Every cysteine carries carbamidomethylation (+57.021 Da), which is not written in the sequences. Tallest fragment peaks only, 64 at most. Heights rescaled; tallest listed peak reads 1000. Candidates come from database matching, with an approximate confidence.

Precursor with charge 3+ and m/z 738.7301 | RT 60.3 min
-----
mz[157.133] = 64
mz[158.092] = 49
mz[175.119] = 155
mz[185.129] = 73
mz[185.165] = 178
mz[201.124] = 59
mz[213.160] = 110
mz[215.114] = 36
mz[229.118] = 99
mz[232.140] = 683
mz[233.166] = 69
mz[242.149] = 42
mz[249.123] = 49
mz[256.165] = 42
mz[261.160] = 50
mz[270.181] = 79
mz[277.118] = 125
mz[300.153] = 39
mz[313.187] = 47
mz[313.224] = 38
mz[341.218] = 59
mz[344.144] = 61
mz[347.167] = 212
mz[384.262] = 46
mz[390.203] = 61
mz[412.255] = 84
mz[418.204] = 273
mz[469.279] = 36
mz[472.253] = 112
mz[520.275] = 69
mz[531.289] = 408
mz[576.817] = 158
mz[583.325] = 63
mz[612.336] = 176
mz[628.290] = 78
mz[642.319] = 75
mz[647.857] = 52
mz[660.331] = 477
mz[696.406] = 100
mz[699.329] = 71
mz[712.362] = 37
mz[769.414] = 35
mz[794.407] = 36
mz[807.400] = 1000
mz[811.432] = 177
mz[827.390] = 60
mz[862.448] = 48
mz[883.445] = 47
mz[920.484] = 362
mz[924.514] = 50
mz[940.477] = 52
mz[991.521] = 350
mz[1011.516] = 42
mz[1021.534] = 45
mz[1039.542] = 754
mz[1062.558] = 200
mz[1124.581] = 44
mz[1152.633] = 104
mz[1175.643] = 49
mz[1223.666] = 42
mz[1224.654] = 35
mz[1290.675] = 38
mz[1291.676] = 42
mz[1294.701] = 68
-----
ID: VLGAAGGGIDLDLAALFELADGR
Reliability: 99%
Chemical formula: C98H160N26O32; Precursor error: -0.3 ppm; Intensity explained: 86%; Backbone bonds with an ion: 20 of 22; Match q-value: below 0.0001; Protein: Tellurium resistance protein terA (Partial) (terA, Q0RDE9); Protein positions: 68-90; Organism: Frankia alni; Precursor neutral mass: 2213.168 Da; Order taken from the database: V1-L2
Matched peaks: int(LA-CO) 157.133; y1-NH3 158.092; y1 175.119; int(LA) 185.129; a2 185.165; int(ID-CO) 201.124; b2 213.160; y2-NH3 215.114; int(ID) 229.118; y2 232.140; int(LF-CO) 233.166; int(LGA) 242.149; int(FE-CO) 249.123; int(LAA) 256.165; int(LF) 261.160; b3 270.181; int(FE) 277.118; int(DLA) 300.153; int(LGAA) 313.187; a4 313.224; b4 341.218; int(DLD) 344.144; y3 347.167; a5 384.262; int(LFE) 390.203; b5 412.255; y4 418.204; b6 469.279; y5 531.289; b8 583.325; y6-H2O 642.319; y6 660.331; b9 696.406; y7 807.400; b10 811.432; y8 920.484; b11 924.514; y9 991.521; b12-H2O 1021.534; b12 1039.542; y10 1062.558; b13 1152.633; y11 1175.643; b14 1223.666; y12 1290.675; y12 isotope 1291.676; b15 1294.701

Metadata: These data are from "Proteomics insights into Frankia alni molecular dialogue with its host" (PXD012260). The origin of the sample is Frankia alni ACN14a. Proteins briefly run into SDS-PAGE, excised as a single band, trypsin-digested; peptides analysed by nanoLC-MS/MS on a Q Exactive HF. Conditions of this sample: strain: ACN14a. Digestion was done with trypsin.